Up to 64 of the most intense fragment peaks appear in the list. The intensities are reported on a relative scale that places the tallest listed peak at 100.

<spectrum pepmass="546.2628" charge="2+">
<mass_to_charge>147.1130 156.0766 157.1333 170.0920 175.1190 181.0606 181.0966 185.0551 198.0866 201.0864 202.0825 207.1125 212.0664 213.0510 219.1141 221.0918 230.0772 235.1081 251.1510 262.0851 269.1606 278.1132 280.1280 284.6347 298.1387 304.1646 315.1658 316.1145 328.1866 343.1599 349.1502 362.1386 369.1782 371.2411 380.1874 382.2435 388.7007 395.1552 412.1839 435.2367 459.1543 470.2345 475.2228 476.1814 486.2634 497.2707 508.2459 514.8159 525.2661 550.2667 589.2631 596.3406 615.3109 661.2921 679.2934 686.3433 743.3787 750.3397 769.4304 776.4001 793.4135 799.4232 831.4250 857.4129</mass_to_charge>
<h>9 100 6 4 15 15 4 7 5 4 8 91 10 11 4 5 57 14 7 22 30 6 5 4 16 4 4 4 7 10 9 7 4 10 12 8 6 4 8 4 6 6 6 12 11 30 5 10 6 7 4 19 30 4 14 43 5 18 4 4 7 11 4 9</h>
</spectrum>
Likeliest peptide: AYNM(+15.99)VDIIH
Probability: 0.99
Modified residues: oxidation on M4
Formula: C48H74N12O15S
Calculated monoisotopic mass: 1090.5117 Da
Precursor error: -0.6 ppm
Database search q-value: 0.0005
Organism: Homo sapiens
Observed mass: 1090.511 Da
Specificity: one end was not made by the enzyme
Annotated peaks:
mz,ion
156.0766,y1
207.1125,a2
235.1081,b2
251.1510,y2-H2O
269.1606,y2
328.1866,VDI internal
349.1502,b3
362.1386,M(+15.99)VD internal
382.2435,y3
475.2228,M(+15.99)VDI internal
476.1814,NM(+15.99)VD internal
497.2707,y4
596.3406,y5
743.3787,y6
857.4129,y7

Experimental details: Organism: Homo sapiens. Experimental condition: material: cells; extract: streptavidin pull-down of biotinylated proteins. The proteins underwent trypsin digestion. The instrument was Q Exactive HF. Multiply charged fragments may be listed at their singly charged m/z, since the data were charge-deconvoluted.